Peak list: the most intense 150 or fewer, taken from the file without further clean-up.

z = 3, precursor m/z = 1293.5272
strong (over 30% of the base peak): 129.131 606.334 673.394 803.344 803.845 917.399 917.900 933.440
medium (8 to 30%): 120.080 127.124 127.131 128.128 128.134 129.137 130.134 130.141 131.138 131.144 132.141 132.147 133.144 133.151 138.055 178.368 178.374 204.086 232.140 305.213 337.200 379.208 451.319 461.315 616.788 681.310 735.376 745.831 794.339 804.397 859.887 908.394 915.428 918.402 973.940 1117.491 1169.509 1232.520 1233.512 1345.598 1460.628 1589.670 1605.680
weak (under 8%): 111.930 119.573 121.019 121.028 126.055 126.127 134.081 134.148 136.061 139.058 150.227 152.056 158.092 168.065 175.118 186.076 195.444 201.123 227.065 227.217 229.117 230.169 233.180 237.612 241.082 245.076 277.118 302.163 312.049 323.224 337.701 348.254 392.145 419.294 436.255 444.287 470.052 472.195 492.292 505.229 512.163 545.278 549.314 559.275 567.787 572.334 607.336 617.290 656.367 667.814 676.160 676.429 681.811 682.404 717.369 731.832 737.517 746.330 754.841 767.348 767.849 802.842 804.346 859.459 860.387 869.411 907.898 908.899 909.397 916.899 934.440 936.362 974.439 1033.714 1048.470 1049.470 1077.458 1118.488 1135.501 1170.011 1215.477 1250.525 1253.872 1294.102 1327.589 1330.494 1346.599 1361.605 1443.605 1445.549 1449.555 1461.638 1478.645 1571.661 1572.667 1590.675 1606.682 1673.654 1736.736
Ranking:
#1 [+304.2071]-RPDGEEEDEEDIDLFEDIDS[+79.9663]DES[+79.9663]EGGLFGR	0.99
PTMs: a TMTpro tag on the N-terminus, phosphorylation on S20 and phosphorylation on S23
Calculated mass: 3877.5577 Da
Share of listed intensity explained: 73%
Backbone bonds with an ion: 19 of 29
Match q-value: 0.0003
Protein: U3 small nucleolar ribonucleoprotein protein MPP10 (Mphosph10, Q810V0)
Stretches of unproven order: P2-D3, G4-E5, F15-D17, I18-S23
Labelled peaks:
y1 175.118
y2 232.140
y3 379.208
y4 492.292
y5 549.314
y6 606.334
y7 735.376
b1 461.315
b3 673.394
b3^2 337.200
b5 859.459
b7^2 559.275
b8^2 616.788
b9 1361.605
b9^2 681.310
b10^2 745.831
b11 1605.680
b11^2 803.344
b12^2 859.887
b13^2 917.399
b14^2 973.940
b17^2 1169.509
y1-NH3 158.092
y7-H2O 717.369
y8-H3PO4 804.397
y9-H3PO4 933.440
y10-H3PO4 1048.470
y12-H3PO4 1330.494
b3-NH3 656.367
b11-H2O^2 794.339
b13-H2O^2 908.394
int DI-CO 201.123
int ED-H2O 227.065
int DI 229.117
int ED 245.076
int FE 277.118
int FED 392.145
int DLFE 505.229
immonium F 120.080
cleaved tag 305.213
tag reporter 126.127
tag reporter 127.124
tag reporter 127.131
tag reporter 128.128
tag reporter 128.134
tag reporter 129.131
tag reporter 129.137
tag reporter 130.134
tag reporter 130.141
tag reporter 131.138
tag reporter 131.144
tag reporter 132.141
tag reporter 132.147
tag reporter 133.144
tag reporter 133.151
tag reporter 134.148
b3^2 isotope 337.701
y6 isotope 607.336
b8^2 isotope 617.290
b9^2 isotope 681.811
b10^2 isotope 746.330
b11^2 isotope 803.845
b11^2 2nd isotope 804.346
b12^2 isotope 860.387
b13-H2O^2 isotope 908.899
b13-H2O^2 2nd isotope 909.397
b13^2 isotope 917.900
b13^2 2nd isotope 918.402
y9-H3PO4 isotope 934.440
b14^2 isotope 974.439
y10-H3PO4 isotope 1049.470
b17^2 isotope 1170.011
b11 isotope 1606.682

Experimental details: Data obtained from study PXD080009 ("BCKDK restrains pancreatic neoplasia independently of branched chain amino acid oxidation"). The sample was obtained from Mus musculus. Mouse pancreas tissue from a KRAS G12D PanIN model was analysed to study the role of BCKDK and BCKDH complex loss in pancreatic neoplasia. Phosphopeptides were enriched and quantified with TMT 16-plex labelling. Sample conditions: material: pancreas tissue; extract: phosphopeptide enrichment (Fe-NTA). Peptides were produced with trypsin as the protease. Data were collected with HCD fragmentation on Orbitrap Fusion Lumos.